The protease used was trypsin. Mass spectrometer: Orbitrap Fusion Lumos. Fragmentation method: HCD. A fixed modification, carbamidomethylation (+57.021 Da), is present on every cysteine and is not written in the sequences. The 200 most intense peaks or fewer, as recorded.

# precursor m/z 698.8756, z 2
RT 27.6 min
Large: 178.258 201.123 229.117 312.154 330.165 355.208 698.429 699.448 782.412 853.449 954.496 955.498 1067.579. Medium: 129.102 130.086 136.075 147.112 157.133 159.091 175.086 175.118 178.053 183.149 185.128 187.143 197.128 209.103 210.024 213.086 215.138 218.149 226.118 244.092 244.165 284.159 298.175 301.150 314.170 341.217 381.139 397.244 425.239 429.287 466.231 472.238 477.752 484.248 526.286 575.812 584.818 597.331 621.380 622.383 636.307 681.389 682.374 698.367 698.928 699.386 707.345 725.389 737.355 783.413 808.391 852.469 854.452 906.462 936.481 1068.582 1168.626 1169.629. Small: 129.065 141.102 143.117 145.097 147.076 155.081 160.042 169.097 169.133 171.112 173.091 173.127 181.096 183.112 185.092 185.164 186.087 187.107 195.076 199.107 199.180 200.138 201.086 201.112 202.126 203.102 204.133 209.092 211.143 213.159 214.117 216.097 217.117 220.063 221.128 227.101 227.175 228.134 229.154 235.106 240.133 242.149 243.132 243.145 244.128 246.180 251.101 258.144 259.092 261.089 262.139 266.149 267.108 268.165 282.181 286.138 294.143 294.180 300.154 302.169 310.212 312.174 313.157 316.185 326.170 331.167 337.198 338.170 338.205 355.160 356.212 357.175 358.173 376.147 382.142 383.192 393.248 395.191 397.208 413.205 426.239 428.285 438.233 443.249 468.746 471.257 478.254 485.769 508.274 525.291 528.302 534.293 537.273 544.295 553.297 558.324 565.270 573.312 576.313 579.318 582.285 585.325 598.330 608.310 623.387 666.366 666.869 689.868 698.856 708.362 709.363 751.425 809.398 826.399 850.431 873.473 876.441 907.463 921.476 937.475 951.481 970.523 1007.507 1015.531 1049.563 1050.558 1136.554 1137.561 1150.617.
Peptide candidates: {"DLTLTAGQIEHAK": "firm, 99%"}
Mods: none
Molecular formula: C60H101N17O21
Share of listed intensity explained: 53%
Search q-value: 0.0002
Residues the ladder does not order: D1-L2
Identified fragments: internal-AG at 129.065; y1-H2O at 129.102; y1-NH3 at 130.086; internal-TA-CO at 145.097; y1 at 147.112; internal-TA-H2O at 155.081; internal-TA at 173.091; internal-GQ at 186.087; internal-LT-CO at 187.143; internal-LT-H2O at 197.128; y2-H2O at 200.138; a2 at 201.123; a2 13C at 202.126; internal-HA at 209.103; internal-LT at 215.138; y2 at 218.149; b2 at 229.117; internal-QI at 242.149; internal-IE at 243.132; internal-EH at 267.108; internal-TLT-H2O at 298.175; a3 at 302.169; b3-H2O at 312.154; b3-H2O 13C at 313.157; internal-TLT at 316.185; b3 at 330.165; b3 13C at 331.167; y3-H2O at 337.198; y3 at 355.208; y3 13C at 356.212; internal-TAGQ at 358.173; y7-NH3++ at 383.192; b4-H2O at 425.239; b4-H2O 13C at 426.239; b4 at 443.249; y9-H2O++ at 468.746; y9++ at 477.752; y9++ 13C at 478.254; y4 at 484.248; y10-H2O++ at 525.291; b5-H2O at 526.286; y10++ at 534.293; b5 at 544.295; y11-H2O++ at 575.812; y11-H2O++ 13C at 576.313; y5-H2O at 579.318; y11++ at 584.818; y5 at 597.331; y5 13C at 598.330; precursor-H2O++ at 689.868; y6-NH3 at 708.362; y6 at 725.389; y7 at 782.412; y7 13C at 783.413; y8 at 853.449; y8 13C at 854.452; y9-H2O at 936.481; y9 at 954.496; y9 13C at 955.498; y10-H2O at 1049.563; y10-H2O 13C at 1050.558; y10 at 1067.579; y10 13C at 1068.582; y11-H2O at 1150.617; y11 at 1168.626; y11 13C at 1169.629